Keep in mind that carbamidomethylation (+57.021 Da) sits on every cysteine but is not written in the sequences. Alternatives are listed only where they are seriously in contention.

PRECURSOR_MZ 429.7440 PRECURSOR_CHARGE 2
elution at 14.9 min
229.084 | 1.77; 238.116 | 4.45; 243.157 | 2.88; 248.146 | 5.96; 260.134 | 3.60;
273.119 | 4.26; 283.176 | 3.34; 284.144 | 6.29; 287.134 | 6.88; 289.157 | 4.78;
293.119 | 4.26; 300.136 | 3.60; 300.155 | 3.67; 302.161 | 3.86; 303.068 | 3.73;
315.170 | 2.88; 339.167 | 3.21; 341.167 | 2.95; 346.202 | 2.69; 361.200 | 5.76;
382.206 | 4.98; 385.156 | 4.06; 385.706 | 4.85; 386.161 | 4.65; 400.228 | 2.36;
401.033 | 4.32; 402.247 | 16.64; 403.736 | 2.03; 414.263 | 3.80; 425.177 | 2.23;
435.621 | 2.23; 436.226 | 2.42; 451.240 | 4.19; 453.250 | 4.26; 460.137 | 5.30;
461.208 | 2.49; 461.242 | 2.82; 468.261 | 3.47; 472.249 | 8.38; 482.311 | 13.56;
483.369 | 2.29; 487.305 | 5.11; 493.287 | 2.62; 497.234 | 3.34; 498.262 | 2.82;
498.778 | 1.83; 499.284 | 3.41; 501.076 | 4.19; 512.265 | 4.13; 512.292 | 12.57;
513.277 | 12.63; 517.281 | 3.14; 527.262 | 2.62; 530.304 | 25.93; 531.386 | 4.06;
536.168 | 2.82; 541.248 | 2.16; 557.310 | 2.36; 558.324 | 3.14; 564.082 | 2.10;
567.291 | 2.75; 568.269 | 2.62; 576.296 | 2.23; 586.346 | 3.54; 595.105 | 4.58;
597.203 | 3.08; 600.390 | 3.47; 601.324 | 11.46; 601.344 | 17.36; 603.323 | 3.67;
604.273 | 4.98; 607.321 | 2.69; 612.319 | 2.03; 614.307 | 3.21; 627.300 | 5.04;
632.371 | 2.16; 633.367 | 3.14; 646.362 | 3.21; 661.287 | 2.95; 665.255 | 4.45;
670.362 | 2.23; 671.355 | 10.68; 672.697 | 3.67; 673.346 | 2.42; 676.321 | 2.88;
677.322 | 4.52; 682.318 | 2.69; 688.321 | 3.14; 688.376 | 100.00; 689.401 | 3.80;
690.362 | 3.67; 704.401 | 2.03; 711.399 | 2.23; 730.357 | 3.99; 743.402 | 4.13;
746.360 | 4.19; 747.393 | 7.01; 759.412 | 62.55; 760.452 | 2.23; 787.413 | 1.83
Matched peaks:
402.25 y3
530.30 y4
601.34 y5
688.38 y6
759.41 y7
512.29 y4-H2O
513.28 y4-NH3
670.36 y6-H2O
671.36 y6-NH3
287.13 internal SAQ
Suggested sequence: VASAQLNR (confident, 99%)
Mods: none; Matched intensity: 44%; Bond coverage: 5 of 7; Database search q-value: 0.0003; From protein: Toxin ParE3 (parE3, Q9A4S4); Residues: 29-36; Taxon: Caulobacter vibrioides

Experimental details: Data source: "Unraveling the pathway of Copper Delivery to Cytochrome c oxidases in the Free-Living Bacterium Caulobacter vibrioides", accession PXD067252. Species sampled: Caulobacter vibrioides NA1000. The sample: strain: NA1000; material: whole cells. The protein sample was treated with trypsin for digestion. Analysis was carried out on timsTOF Pro.